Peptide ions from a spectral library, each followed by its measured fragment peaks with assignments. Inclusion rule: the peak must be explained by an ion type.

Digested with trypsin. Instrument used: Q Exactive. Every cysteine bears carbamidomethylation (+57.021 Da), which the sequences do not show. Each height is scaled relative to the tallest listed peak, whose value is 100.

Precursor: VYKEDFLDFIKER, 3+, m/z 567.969
136.076;100 imm(Y)
120.081;85 imm(F)
807.436;53 y6
692.412;50 y5
432.258;36 y3
175.119;32 y1
545.342;24 y4
235.145;24 a2
920.521;19 y7
235.109;14 internal-DF-28
1067.585;12 y8
304.161;12 y2
1182.609;11 y9
1439.756;11 y11
1311.652;10 y10
415.232;8 y3-17
240.135;8 internal-KE-18
245.077;8 internal-ED
263.103;7 internal-DF
258.146;7 internal-KE
292.166;6 internal-YK
1293.652;5 y10-18
373.172;5 internal-KED
376.187;5 internal-DFL
392.145;4 internal-EDF
227.066;4 internal-ED-18
1422.726;3 y11-17
Confidence: very high